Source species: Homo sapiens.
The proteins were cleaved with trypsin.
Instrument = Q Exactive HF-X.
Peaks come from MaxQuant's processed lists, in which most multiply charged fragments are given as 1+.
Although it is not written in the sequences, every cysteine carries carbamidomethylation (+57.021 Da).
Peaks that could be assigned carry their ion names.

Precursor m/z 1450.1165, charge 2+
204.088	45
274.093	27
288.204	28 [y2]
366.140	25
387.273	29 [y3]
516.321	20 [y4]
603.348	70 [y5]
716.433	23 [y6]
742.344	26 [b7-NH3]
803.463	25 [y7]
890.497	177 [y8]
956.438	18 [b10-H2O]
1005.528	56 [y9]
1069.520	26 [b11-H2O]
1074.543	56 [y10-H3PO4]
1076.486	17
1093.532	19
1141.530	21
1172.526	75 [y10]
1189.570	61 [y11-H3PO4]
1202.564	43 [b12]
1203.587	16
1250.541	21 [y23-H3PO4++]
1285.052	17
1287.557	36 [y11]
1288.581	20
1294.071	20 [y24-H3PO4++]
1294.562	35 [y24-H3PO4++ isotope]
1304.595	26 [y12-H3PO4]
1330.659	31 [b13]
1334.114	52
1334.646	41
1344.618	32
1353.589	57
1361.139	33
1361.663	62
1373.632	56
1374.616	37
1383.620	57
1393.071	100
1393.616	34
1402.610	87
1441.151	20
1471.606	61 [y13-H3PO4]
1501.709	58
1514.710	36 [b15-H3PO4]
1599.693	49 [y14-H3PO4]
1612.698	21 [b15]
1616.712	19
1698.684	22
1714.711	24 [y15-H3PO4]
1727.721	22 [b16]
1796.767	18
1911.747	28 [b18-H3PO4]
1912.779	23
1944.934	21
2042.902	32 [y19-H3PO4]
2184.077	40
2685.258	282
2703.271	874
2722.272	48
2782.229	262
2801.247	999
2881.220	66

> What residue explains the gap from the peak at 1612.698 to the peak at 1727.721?
The separation is 115.023, consistent with aspartate (D) at residue mass 115.027.

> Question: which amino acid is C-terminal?
Arginine [R].

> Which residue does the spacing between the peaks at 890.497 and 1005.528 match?
The step is 115.031; aspartate (D) has residue mass 115.027 and matches it.

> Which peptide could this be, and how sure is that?
LTSNQSQGSALDKS[Phospho]DDS[Phospho]DSSLSEVLR - very strong, 99%

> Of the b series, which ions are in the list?
b12, b13, b15 and b16.